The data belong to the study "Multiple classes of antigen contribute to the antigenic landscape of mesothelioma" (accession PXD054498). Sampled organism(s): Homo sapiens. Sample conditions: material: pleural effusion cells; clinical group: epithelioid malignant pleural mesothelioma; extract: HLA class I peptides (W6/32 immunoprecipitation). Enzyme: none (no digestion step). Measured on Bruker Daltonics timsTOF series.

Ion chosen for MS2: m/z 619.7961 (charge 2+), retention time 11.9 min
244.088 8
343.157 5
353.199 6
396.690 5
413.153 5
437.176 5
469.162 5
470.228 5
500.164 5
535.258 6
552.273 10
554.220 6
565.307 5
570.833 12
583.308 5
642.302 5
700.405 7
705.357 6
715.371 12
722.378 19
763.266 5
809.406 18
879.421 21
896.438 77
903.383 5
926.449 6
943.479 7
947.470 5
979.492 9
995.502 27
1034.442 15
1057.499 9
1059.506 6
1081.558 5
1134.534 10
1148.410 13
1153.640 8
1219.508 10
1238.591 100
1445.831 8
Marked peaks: 552.273 y4, 722.378 y6 +GL, 809.406 y7 +S, 896.438 y8 +S, 995.502 y9 +V, 244.088 b2 +NE, 343.157 b3 +V, 943.479 b9, 1057.499 b10 +N, 705.357 y6-NH3, 396.690 y7-NH3++, 879.421 y8-NH3, 926.449 b9-NH3, 1238.591 precursor
Rank 1: NEVSSGLKQNY [99%]
PTMs: none
Elemental formula: C52H83N15O20
Theoretical neutral mass: 1237.5939 Da
Error: -13.1 ppm
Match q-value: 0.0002